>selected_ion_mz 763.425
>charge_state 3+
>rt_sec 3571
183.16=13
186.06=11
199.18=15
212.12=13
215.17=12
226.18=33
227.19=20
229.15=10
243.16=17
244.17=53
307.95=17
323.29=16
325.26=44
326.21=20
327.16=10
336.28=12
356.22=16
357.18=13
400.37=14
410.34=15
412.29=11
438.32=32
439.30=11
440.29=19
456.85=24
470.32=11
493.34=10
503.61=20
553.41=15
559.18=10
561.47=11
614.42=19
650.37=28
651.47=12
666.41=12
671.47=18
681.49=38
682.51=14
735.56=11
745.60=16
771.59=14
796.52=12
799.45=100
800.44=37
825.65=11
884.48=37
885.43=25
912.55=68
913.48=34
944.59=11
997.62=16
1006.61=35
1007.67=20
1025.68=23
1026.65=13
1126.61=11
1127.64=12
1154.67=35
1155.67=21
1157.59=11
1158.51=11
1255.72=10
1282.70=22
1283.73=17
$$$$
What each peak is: 226.18 (y2-H2O+), 243.16 (b4++), 244.17 (y2+), 307.95 (b5++), 336.28 (b6++), 400.37 (b7++), 456.85 (b8++), 470.32 (y4+), 614.42 (b5+), 671.47 (b6+), 681.49 (y6+), 682.51 (y6+ iso1), 745.60 (y13++), 796.52 (y7+), 799.45 (b7+), 800.44 (b7+ iso1), 912.55 (b8+), 913.48 (b8+ iso1), 997.62 (a9+), 1006.61 (y9+), 1007.67 (y9+ iso1), 1025.68 (b9+), 1026.65 (b9+ iso1), 1154.67 (b10+), 1155.67 (b10+ iso1), 1282.70 (b11+), 1283.73 (b11+ iso1)
Hits:
- RITNEGQILEQPLDPNLIPK (0.99)
Elemental formula: C101H170N28O32
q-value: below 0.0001
Protein match: Coiled-coil domain-containing protein 80 (Ccdc80, Q8R2G6)
Protein positions: 202-221
Precursor neutral mass: 2287.253 Da

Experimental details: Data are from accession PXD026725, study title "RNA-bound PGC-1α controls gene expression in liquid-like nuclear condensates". Species of origin: Mus musculus. Protein cleavage by trypsin. Fragments were measured at unit resolution, so match them within 0.5 m/z.